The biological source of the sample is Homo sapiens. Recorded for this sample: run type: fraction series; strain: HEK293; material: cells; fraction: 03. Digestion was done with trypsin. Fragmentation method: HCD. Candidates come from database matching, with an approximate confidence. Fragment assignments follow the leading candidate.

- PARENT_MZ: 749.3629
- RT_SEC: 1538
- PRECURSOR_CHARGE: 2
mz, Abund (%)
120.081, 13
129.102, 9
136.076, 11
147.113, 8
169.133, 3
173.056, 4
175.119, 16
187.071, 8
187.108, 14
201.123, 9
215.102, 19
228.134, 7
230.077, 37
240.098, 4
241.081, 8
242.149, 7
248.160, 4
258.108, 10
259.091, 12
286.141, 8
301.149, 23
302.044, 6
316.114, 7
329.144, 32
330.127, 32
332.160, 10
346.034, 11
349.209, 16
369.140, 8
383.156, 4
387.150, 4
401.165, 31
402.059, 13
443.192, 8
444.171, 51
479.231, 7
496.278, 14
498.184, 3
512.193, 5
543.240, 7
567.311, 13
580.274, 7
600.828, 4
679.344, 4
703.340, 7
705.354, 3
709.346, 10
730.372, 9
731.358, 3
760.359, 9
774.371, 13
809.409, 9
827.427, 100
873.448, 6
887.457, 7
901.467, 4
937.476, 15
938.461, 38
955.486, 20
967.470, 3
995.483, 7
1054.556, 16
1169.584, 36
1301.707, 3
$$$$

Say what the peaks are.
imm F	120.08
y1-H2O	129.10
imm Y	136.08
y1	147.11
internal DV-CO	187.11
internal DV	215.10
internal VQ	228.13
b2	230.08
y2	248.16
a3	301.15
b3	329.14
internal DVD	330.13
internal PYA	332.16
y3	349.21
b4	444.17
internal PYAF	479.23
y4	496.28
b5	543.24
y5	567.31
internal PYAFT	580.27
y6	730.37
y7-H2O	809.41
y7	827.43
y8-H2O	937.48
y8-NH3	938.46
y8	955.49
y9	1054.56
y10	1169.58

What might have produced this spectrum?
[Carbamyl]-ADVDVQPYAFTTK
Est. probability: 0.99

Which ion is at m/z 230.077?
m/z 230.077 = b2; the first 2 residues (AD), charge 1+.

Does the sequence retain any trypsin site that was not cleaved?
No site was missed.

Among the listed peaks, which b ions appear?
b2, b3, b4 and b5.

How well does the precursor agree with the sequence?
The error is -2.3 ppm, given a calculated m/z of 749.3646.